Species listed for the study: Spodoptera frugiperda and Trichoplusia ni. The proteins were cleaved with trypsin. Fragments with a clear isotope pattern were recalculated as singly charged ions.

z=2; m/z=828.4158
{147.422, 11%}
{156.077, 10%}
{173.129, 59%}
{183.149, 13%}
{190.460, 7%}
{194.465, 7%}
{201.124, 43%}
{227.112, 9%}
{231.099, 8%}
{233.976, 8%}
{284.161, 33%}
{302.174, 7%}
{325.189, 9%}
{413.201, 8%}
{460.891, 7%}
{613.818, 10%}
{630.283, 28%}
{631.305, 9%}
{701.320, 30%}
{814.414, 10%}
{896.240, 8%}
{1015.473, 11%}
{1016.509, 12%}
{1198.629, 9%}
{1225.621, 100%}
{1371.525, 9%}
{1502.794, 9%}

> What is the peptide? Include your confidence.
TVTEPLNSLASTSQAH (very high)

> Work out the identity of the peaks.
y1+ 156.077
a2+ 173.129
b2+ 201.124
y2+ 227.112
TE internal 231.099
b3-H2O+ 284.161
b3+ 302.174
PLN internal 325.189
b4-H2O+ 413.201
y6+ 630.283
y7+ 701.320
y8+ 814.414
y10+ 1015.473
y12+ 1225.621

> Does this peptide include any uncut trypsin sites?
Zero.

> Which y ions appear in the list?
y1, y2, y6, y7, y8, y10 and y12.

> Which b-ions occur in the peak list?
b2 and b3.

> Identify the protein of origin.
Eukaryotic translation initiation factor 4H isoform X1 (LOC113502863, A0A7E5WJ90, Trichoplusia ni), residues 273 to 288.